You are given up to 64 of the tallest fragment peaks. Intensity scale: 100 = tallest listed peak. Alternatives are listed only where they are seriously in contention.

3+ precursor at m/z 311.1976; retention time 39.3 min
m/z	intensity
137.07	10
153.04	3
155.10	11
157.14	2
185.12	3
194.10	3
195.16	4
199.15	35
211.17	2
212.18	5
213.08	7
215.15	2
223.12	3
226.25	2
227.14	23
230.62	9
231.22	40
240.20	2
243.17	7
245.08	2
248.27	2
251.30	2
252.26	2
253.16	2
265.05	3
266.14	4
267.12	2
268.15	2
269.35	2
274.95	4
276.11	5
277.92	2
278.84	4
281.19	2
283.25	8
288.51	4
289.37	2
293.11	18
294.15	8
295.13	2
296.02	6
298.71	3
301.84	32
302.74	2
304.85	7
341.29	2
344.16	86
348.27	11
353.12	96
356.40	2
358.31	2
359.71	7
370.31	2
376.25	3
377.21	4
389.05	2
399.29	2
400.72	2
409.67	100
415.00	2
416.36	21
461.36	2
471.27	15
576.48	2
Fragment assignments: 137.07 is y1-H2O, 155.10 is y1, 199.15 is a2, 227.14 is b2, 231.22 is y4²⁺, 293.11 is b5²⁺, 348.27 is y3, 353.12 is y6²⁺, 409.67 is y7²⁺, 471.27 is b4, 576.48 is y5
Suggested sequence: LIEDIGK[Label:13C(6)15N(2)]K[Label:13C(6)15N(2)] (confidence 95%)
Formula: C29[13C]12H74N6[15N]4O13 | Mass error: -1.2 ppm | Share of listed intensity explained: 54% | Cleavages seen: 6 of 7 | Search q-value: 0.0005 | Neutral mass: 930.571 Da | Order not shown by the fragments: G6-K7

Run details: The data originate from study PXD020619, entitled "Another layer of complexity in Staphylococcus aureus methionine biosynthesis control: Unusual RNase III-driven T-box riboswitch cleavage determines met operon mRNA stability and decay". Taxonomy: Staphylococcus aureus subsp. aureus str. Newman. Protease used: trypsin. The fragments were produced by CID. Low-resolution MS/MS; allow 0.5 m/z on fragment masses.